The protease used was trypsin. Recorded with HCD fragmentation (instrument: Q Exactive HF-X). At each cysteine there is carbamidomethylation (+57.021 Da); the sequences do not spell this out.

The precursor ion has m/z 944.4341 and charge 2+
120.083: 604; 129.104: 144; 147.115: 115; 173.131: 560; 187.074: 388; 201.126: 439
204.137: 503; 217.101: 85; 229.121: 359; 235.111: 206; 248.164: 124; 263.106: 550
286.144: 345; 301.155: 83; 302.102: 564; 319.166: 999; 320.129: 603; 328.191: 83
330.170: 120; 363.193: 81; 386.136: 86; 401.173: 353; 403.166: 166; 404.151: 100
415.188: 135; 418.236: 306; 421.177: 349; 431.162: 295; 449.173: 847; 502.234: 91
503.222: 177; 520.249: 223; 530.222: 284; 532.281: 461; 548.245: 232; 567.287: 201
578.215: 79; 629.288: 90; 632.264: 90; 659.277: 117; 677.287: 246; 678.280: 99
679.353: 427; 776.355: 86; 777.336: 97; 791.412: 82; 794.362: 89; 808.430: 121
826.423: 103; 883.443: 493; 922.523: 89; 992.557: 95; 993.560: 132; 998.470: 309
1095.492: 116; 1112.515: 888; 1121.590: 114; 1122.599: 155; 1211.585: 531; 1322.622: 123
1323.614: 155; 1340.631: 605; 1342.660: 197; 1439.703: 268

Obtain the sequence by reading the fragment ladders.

The precursor m/z of 944.4341 at charge 2+ translates to a neutral mass of 1886.854 Da.

Reading the y ions from the C-terminus, with water plus a proton (19.018) as the start:
y1 147.115: +128.097 = K
y2 204.137: +57.022 = G
y3 319.166: +115.029 = possibly D
y4 418.236: +99.070 = V
y5 532.281: +114.045 = N
y6 679.353: +147.072 = F
y7 826.423: +147.070 = F
y8 883.443: +57.020 = G
y9 998.470: +115.027 = D
y10 1112.515: +114.045 = N
y11 1211.585: +99.070 = V
y12 1340.631: +129.046 = E
y13 1439.703: +99.072 = V
Subtracting the last y ion from MH+: 448.16 = residues not identified by this step

Reading from the N-terminal end, the b series starts at a proton (1.007):
b2 263.106: +262.099 = perhaps D + F, or M + M (order unknown)
b3 320.129: +57.023 = G
b4 449.173: +129.044 = E
b5 548.245: +99.072 = V
b6 677.287: +129.042 = E
b7 776.355: +99.068 = V

These steps get as far as [262.099]GEVEVNDGFFNV[115.029]GK, leaving the gaps open.

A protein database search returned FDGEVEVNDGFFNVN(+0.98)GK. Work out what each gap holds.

262.099 = FD (calculated 262.095)
115.029 = N(+0.98) (calculated 115.027)
Total: 1886.832 Da calculated, 1886.854 Da from the precursor.

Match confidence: secure, 99%
Labelled peaks: 319.166 is y3, 1112.515 is y10, 449.173 is b4, 1340.631 is y12, 120.083 is imm F, 320.129 is b3, 302.102 is internal DGE, 263.106 is b2, 1211.585 is y11, 204.137 is y2, 883.443 is y8, 532.281 is y5, 201.126 is internal EV-CO, 679.353 is y6, 187.074 is internal GE, 229.121 is internal EV, 401.173 is internal DGEV, 421.177 is a4, 286.144 is internal GEV, 998.470 is y9, 418.236 is y4, 431.162 is b4-H2O, 1439.703 is y13, 677.287 is b6, 548.245 is b5, 520.249 is a5, 235.111 is a2, 1323.614 is y12-NH3, 129.104 is y1-H2O, 415.188 is internal GEVE, 1322.622 is y12-H2O, 659.277 is b6-H2O, 1095.492 is y10-NH3, 147.115 is y1, 826.423 is y7, 776.355 is b7, 301.155 is y3-H2O, 328.191 is internal VEV